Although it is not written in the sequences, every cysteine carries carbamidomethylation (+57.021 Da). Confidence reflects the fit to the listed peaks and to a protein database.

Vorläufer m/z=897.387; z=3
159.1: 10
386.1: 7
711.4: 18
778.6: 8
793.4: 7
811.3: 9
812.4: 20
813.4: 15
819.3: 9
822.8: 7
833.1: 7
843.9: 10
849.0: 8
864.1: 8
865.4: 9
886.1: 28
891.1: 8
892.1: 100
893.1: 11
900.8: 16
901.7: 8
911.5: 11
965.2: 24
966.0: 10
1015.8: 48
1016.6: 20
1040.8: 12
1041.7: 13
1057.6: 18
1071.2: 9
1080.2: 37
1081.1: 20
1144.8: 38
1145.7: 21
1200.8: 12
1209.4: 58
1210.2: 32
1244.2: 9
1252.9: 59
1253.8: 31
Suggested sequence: WSEEETEDEEEEKEVTPESGPPK - 99%
PTMs: none; Chemical formula: C113H168N26O50; Cleavages seen: 11 of 22; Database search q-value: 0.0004; From protein: 28S rRNA (cytosine(4447)-C(5))-methyltransferase (NOP2, P46087); Protein positions: 180-202; Species: Homo sapiens; Neutral mass: 2689.139 Da; Order not shown by the fragments: D8-E9, E10-E14, P17-K23
Ions assigned: y7 = 711.4, y8 = 812.4, y9 = 911.5, y14^2+ = 778.6, y16^2+ = 900.8, y17^2+ = 965.2, y18^2+ = 1015.8, y19^2+ = 1080.2, y20^2+ = 1144.8, y21^2+ = 1209.4, y22^2+ = 1252.9, y19-H2O^2+ = 1071.2, b3-NH3 = 386.1, imm W = 159.1

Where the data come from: The sample was obtained from Homo sapiens. Recorded for this sample: strain: HEK293 Flp-In T-REx; material: centrosome-nucleus complexes; extract: streptavidin pull-down (BioID). The proteins underwent trypsin digestion. Instrument: Orbitrap Fusion; fragmentation: CID. Expect fragment mass errors of up to 0.5 m/z.